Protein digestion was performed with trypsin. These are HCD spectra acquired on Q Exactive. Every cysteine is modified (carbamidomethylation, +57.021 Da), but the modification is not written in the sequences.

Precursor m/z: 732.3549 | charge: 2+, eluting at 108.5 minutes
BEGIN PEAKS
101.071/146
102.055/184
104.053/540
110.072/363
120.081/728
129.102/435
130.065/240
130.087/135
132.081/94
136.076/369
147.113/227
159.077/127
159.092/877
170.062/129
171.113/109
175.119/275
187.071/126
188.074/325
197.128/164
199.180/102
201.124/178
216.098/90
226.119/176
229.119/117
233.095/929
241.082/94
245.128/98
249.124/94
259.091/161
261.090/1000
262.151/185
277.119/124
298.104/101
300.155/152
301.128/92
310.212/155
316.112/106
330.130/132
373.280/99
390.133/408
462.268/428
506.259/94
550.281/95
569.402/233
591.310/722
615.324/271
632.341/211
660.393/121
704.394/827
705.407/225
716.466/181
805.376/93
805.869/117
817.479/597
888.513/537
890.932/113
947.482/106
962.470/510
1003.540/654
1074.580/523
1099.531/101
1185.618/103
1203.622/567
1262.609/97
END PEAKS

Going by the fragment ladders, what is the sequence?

For precursor m/z 732.3549 and charge 2+: neutral mass 1462.695 Da.

The y series goes from the C-terminus, and its starting value is water plus a proton (19.018):
y1 175.119: +156.101 = R
y2 262.151: +87.032 = S
y4 462.268: +200.117 = a gap that could be L/I + S, or T + V
y5 591.310: +129.042 = E
y6 704.394: +113.084 = L/I
y7 817.479: +113.085 = L/I
y8 888.513: +71.034 = A
y9 1003.540: +115.027 = D
y10 1074.580: +71.040 = A
y11 1203.622: +129.042 = E
From: last y ion; to: whole peptide (MH+); difference: 260.08 = a gap that could be E + M

b ladder (N-terminus first), start = proton (1.007):
b2 261.090: +260.083 = a gap that could be E + M
b3 390.133: +129.043 = E

That gives (260.083 Da)EADALLE(200.117 Da)SR; these steps do not settle the rest. Each L may be isoleucine.

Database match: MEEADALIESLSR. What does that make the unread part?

ME accounts for the 260.083 gap (calc. 260.083).
SL accounts for the 200.117 gap (calc. 200.116).
Calculated mass 1462.697 Da; observed 1462.695 Da.

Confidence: 0.99
Interpreted peaks: [(261.090, "b2"), (233.095, "a2"), (704.394, "y6"), (591.310, "y5"), (1003.540, "y9"), (817.479, "y7"), (1203.622, "y11"), (104.053, "Imm-M"), (888.513, "y8"), (1074.580, "y10"), (462.268, "y4"), (390.133, "b3"), (175.119, "y1"), (262.151, "y2"), (102.055, "Imm-E"), (201.124, "int. SL"), (259.091, "int. EE"), (300.155, "int. DAL"), (330.130, "int. EEA"), (159.077, "int. AD-CO"), (187.071, "int. AD"), (316.112, "int. EAD"), (1185.618, "y11-H2O"), (298.104, "int. EAD-H2O"), (245.128, "y2-NH3"), (241.082, "int. EE-H2O")]
Further peaks fit a co-eluting peptide: KNEFIPTDLDIRPAPGETSQFPVLIK (4+, m/z 732.15): y1 147.113, y3 373.280, y5 569.402, b5 632.341, y6 716.466